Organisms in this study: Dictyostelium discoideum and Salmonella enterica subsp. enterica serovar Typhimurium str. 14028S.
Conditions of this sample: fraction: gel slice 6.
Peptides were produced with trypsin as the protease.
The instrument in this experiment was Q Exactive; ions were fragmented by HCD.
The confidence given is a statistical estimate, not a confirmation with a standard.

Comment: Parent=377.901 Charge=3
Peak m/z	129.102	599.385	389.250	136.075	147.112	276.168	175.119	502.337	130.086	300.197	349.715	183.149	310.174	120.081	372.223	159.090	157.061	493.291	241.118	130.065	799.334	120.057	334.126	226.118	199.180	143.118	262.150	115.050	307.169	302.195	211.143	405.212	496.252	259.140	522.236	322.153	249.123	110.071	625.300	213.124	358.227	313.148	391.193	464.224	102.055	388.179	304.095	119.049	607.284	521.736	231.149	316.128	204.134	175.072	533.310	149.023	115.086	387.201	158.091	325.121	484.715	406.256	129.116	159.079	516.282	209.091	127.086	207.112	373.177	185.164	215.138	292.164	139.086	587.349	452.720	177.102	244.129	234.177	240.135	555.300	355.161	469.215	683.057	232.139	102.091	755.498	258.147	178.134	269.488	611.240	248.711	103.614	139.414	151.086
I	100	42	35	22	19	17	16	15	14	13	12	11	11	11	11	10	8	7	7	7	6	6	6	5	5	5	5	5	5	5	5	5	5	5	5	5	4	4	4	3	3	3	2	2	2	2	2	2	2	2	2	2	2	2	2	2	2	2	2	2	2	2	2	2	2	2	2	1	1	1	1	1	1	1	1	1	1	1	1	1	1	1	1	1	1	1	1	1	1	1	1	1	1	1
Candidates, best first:
  KEFKPIITR - 0.99
Cleavages seen: 7 of 8
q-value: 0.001
Protein's organism: Dictyostelium discoideum
Order not shown by the fragments: K1-E2
Interpreted peaks:
| m/z | ion |
|---|---|
| 599.385 | y5 |
| 389.250 | y3 |
| 276.168 | y2 |
| 175.119 | y1 |
| 502.337 | y4 |
| 300.197 | y5++ |
| 120.081 | imm. F |
| 372.223 | b6++ |
| 493.291 | y8-H2O++ |
| 241.118 | b2-NH3 |
| 307.169 | b5-NH3++ |
| 405.212 | b3 |
| 259.140 | y2-NH3 |
| 102.055 | imm. E |
| 388.179 | b3-NH3 |
| 533.310 | b4 |
| 387.201 | b3-H2O |
| 158.091 | y1-NH3 |
| 516.282 | b4-NH3 |
| 240.135 | b2-H2O |
| 258.147 | b2 |